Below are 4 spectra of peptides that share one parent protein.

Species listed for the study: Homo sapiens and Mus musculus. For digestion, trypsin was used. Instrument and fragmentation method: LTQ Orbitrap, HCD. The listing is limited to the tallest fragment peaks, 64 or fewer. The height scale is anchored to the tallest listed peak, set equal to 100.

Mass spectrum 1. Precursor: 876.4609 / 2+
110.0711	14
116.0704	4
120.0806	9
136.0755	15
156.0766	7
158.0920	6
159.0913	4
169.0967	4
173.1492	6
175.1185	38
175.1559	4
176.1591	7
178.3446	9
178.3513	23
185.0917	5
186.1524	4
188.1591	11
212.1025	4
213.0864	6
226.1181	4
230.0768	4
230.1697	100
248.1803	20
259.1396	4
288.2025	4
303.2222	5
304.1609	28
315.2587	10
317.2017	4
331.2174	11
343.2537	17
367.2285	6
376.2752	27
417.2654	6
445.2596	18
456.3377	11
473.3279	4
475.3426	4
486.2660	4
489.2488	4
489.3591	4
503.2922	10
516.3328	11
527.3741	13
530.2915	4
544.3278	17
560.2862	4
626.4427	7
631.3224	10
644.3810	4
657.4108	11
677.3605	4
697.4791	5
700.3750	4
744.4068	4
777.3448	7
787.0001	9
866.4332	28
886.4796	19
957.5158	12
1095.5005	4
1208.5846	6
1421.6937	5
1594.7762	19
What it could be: {"[TMT6plex]-TNVLNDAYENLTR": 0.99}
Peaks accounted for:
136.08 → imm. Y
158.09 → y1-NH3+
175.12 → y1+
230.17 → tag ion
259.14 → y2-NH3+
303.22 → a1+
331.22 → b1+
417.27 → a2+
445.26 → b2+
486.27 → y4-NH3+
503.29 → y4+
516.33 → a3+
544.33 → b3+
657.41 → b4+
866.43 → y7+
886.48 → b6+
957.52 → b7+
1095.50 → y9+
1208.58 → y10+
1421.69 → y12+

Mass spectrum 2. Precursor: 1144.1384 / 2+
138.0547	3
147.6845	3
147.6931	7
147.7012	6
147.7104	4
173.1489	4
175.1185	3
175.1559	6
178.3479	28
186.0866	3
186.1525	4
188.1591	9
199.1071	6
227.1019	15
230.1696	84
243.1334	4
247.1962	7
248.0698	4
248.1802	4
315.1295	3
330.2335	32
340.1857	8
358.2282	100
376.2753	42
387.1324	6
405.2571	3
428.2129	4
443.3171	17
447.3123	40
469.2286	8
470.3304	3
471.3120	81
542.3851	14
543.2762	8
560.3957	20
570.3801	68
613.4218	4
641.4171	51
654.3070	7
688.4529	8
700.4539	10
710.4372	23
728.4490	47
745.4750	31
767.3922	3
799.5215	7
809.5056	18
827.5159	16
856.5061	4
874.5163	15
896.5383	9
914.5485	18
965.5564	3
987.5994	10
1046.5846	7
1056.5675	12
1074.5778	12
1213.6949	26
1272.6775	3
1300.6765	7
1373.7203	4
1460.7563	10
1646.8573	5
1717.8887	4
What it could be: {"[TMT6plex]-QLVASVSC[Carbamidomethyl]PELEGQIAK[TMT6plex]": 0.99}
Peaks accounted for:
186.09 → int(GQ)
199.11 → int(PE-CO)
227.10 → int(PE)
230.17 → tag ion
243.13 → int(EL)
248.07 → int(SC[Carbamidomethyl])
315.13 → int(EGQ)
330.23 → a1+
340.19 → int(PEL)
358.23 → b1+
376.28 → y1+
387.13 → int(C[Carbamidomethyl]PE)
428.21 → int(LEGQ)
443.32 → a2+
447.31 → y2+
469.23 → int(PELE)
471.31 → b2+
542.39 → a3+
560.40 → y3+
570.38 → b3+
613.42 → a4+
641.42 → b4+
654.31 → int(PELEGQ)
688.45 → y4+
700.45 → a5+
710.44 → b5-H2O+
728.45 → b5+
745.48 → y5+
799.52 → a6+
809.51 → b6-H2O+
827.52 → b6+
856.51 → y6-H2O+
874.52 → y6+
896.54 → b7-H2O+
914.55 → b7+
987.60 → y7+
1046.58 → a8+
1056.57 → b8-H2O+
1074.58 → b8+
1213.69 → y9+
1272.68 → a10+
1300.68 → b10+
1373.72 → y10+
1460.76 → y11+
1646.86 → y13+
1717.89 → y14+

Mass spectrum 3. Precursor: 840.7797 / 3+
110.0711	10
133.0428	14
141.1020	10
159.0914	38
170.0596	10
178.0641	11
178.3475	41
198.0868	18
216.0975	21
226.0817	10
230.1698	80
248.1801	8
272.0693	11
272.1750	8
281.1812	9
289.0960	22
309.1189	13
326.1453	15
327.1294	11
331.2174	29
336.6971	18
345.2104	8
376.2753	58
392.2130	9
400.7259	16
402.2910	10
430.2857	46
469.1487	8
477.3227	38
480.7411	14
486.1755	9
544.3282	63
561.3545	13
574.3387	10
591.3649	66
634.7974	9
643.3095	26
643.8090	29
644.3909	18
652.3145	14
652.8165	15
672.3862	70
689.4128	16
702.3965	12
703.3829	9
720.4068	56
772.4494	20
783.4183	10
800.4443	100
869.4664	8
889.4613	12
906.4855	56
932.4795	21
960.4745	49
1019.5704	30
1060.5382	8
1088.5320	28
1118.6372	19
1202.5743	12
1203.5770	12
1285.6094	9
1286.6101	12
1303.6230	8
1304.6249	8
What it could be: {"[TMT6plex]-TVNQQC[Carbamidomethyl]QNTVVLWENTK[TMT6plex]": 0.99}
Peaks accounted for:
133.04 → imm. C(cam)
159.09 → imm. W
198.09 → int(NT-H2O)
216.10 → int(NT)
230.17 → tag ion
289.10 → int(QC[Carbamidomethyl])
331.22 → b1+
376.28 → y1+
402.29 → a2+
430.29 → b2+
477.32 → y2+
544.33 → b3+
574.34 → y3-NH3+
591.36 → y3+
644.39 → a4+
672.39 → b4+
702.40 → y4-H2O+
703.38 → y4-NH3+
720.41 → y4+
772.45 → a5+
783.42 → b5-NH3+
800.44 → b5+
889.46 → y5-NH3+
906.49 → y5+
932.48 → a6+
960.47 → b6+
1019.57 → y6+
1060.54 → a7+
1088.53 → b7+
1118.64 → y7+
1202.57 → b8+
1203.58 → b8+ M+1
1285.61 → b9-H2O+
1286.61 → b9-H2O+ M+1
1303.62 → b9+
1304.62 → b9+ M+1

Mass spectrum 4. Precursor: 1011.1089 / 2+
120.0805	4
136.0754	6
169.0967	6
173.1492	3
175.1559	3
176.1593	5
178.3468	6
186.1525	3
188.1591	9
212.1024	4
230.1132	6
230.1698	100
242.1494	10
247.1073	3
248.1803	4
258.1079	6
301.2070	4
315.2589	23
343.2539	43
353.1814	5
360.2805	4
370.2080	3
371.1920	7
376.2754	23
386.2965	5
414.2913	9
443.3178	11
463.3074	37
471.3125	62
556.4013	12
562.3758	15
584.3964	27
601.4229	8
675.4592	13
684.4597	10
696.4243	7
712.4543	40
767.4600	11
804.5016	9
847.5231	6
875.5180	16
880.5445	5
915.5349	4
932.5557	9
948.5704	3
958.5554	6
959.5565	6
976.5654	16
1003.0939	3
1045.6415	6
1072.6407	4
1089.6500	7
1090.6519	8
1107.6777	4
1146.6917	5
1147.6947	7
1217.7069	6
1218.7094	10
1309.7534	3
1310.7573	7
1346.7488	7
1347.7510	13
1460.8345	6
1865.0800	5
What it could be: {"[TMT6plex]-LQLQYTLQELVSK[TMT6plex]": 0.99}
Peaks accounted for:
136.08 → imm. Y
230.11 → int(QE-CO)
230.17 → tag ion
242.15 → int(QL)
258.11 → int(QE)
315.26 → a1+
343.25 → b1+
353.18 → int(LQE-H2O)
370.21 → int(QLQ)
371.19 → int(LQE)
376.28 → y1+
443.32 → a2+
463.31 → y2+
471.31 → b2+
556.40 → a3+
562.38 → y3+
584.40 → b3+
675.46 → y4+
684.46 → a4+
712.45 → b4+
804.50 → y5+
847.52 → a5+
875.52 → b5+
915.53 → y6-NH3+
932.56 → y6+
948.57 → a6+
958.56 → b6-H2O+
959.56 → b6-H2O+ M+1
976.57 → b6+
1045.64 → y7+
1089.65 → b7+
1090.65 → b7+ M+1
1146.69 → y8+
1147.69 → y8+ M+1
1217.71 → b8+
1309.75 → y9+
1346.75 → b9+

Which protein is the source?
Nesprin-2 (SYNE2, Q8WXH0, Homo sapiens).